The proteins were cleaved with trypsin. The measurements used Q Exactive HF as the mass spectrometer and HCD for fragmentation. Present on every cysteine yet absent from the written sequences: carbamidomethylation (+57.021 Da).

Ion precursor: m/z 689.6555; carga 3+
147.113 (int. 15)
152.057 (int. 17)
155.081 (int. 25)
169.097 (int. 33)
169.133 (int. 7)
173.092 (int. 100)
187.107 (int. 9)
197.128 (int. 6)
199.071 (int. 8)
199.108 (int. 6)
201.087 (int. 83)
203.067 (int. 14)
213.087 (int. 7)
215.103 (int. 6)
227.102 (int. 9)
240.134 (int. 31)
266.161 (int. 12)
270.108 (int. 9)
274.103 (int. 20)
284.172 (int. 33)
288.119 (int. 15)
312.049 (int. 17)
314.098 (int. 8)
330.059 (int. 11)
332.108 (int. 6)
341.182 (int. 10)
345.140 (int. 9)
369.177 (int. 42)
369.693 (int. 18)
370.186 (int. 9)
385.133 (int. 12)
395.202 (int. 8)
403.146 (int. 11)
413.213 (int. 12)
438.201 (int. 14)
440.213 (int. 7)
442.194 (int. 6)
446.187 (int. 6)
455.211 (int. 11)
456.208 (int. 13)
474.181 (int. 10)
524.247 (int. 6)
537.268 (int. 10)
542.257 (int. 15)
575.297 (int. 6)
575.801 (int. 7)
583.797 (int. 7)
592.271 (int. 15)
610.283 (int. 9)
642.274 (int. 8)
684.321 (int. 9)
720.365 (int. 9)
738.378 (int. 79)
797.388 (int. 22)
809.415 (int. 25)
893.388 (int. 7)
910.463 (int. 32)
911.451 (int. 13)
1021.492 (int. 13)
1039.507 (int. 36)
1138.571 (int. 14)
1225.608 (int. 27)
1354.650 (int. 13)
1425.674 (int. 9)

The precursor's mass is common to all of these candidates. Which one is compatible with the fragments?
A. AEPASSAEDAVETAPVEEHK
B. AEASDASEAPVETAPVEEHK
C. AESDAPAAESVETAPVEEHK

C (AESDAPAAESVETAPVEEHK). Matched b and y ions by option: 13 for A, 13 for B and 19 for C.

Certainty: 0.99
Fragment assignments: y1 = 147.113, int(AP) = 169.097, int(PV-CO) = 169.133, a2 = 173.092, int(SV) = 187.107, int(PV) = 197.128, b2 = 201.087, int(SD) = 203.067, int(APA) = 240.134, y2-H2O = 266.161, b3-H2O = 270.108, int(SDA) = 274.103, y2 = 284.172, b3 = 288.119, int(ESD-H2O) = 314.098, int(ESD) = 332.108, int(PAAE) = 369.177, y6 2+ = 369.693, b4-H2O = 385.133, y3-H2O = 395.202, b4 = 403.146, y3 = 413.213, a5 = 446.187, int(PVEE) = 455.211, int(PAAES) = 456.208, b5 = 474.181, y4-H2O = 524.247, y4 = 542.257, int(PVEEH) = 592.271, b7 = 642.274, y6-H2O = 720.365, y6 = 738.378, y15 2+ = 797.388, y7 = 809.415, y8 = 910.463, y9-H2O = 1021.492, y9 = 1039.507, y10 = 1138.571, y11 = 1225.608, y12 = 1354.650, y13 = 1425.674